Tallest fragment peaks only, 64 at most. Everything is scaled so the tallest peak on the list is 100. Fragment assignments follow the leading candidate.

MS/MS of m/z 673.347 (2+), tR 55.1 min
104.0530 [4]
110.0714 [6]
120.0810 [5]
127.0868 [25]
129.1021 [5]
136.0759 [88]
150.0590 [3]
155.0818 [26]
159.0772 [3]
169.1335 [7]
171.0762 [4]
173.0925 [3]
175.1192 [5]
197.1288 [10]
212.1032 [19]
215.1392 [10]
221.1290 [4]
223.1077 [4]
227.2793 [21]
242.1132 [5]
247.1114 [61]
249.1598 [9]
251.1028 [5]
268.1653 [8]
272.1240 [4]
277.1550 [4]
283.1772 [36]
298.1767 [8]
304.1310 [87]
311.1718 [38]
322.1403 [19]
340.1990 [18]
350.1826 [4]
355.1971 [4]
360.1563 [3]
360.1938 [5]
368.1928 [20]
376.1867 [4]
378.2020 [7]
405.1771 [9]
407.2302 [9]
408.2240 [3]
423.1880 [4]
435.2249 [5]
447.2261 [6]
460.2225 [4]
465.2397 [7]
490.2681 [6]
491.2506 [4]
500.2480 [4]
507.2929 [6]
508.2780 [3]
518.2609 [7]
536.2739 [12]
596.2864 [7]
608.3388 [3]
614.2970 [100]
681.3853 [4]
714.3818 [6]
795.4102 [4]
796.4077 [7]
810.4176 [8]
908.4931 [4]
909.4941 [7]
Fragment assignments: y1 at 150.0590 | y2 at 247.1114 | y3 at 304.1310 | y5 at 460.2225 | y7 at 614.2970 | y9 at 810.4176 | b2 at 159.0772 | b3 at 322.1403 | b4 at 435.2249 | b5 at 536.2739 | b5-H2O at 518.2609 | b7-H2O at 714.3818 | a4 at 407.2302 | a5 at 508.2780 | internal PG-CO at 127.0868 | internal PG at 155.0818 | internal PV-CO at 169.1335 | internal PV at 197.1288 | internal PGG at 212.1032 | internal IT at 215.1392 | internal SY-CO at 223.1077 | internal YI-CO at 249.1598 | internal SY at 251.1028 | internal YI at 277.1550 | internal TPV at 298.1767 | internal VPGG at 311.1718 | internal YIT-H2O at 360.1938 | internal PGGVG at 368.1928 | internal YIT at 378.2020 | internal PVPGG at 408.2240 | internal PVPGGV at 507.2929 | immonium M at 104.0530 | immonium Y at 136.0759
Assignment: ASYITPVPGGVGPM
Confidence: 0.99
Formula: C61H96N14O18S
Calculated mass: 1344.6748 Da
Intensity explained: 74%
Cleavages seen: 9 of 13
Cleavage: one end was not made by the enzyme
Residues whose order the peaks leave open: A1-S2, P6-V7, P8-G9, G10-V11

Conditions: The enzyme used for digestion was trypsin. The fragmentation method was HCD.